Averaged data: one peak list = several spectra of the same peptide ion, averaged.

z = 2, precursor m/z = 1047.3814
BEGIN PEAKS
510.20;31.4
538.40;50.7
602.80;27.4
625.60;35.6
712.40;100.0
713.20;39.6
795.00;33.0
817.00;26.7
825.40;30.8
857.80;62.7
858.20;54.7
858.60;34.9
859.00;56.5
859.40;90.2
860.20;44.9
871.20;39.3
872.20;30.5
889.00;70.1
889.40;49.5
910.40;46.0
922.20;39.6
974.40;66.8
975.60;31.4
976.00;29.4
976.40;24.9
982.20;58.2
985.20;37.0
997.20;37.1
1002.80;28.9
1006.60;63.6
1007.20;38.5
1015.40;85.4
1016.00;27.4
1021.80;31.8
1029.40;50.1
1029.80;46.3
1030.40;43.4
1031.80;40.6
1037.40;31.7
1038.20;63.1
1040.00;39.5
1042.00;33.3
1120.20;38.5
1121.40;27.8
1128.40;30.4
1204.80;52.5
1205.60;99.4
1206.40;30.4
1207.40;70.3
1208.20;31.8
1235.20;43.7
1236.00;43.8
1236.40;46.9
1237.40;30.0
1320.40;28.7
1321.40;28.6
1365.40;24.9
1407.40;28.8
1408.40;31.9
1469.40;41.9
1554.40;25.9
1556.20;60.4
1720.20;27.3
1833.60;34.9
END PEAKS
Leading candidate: SYEC(+57.02)M(+15.99)SDC(+57.02)ADM(+15.99)SSYLSR
How sure: 99%
Modifications: carbamidomethylation on C4, oxidation on M5, carbamidomethylation on C8 and oxidation on M11; Residues the ladder does not order: S1-E3, C8-A9, Y14-R17
Ions assigned:
538.40  y4
712.40  y6
859.40  y7
974.40  y8
1205.60  y10
1320.40  y11
1407.40  y12
1554.40  y13
857.80  y14^2
889.40  b7
1120.20  b9
1235.20  b10
1469.40  b12
871.20  b7-H2O
1365.40  b11-NH3
1038.20  precursor-H2O^2
975.60  y8 iso1
1206.40  y10 iso1
1321.40  y11 iso1

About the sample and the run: Source species: Danio rerio. Precursors were fragmented using CID. Expect fragment mass errors of up to 0.5 m/z.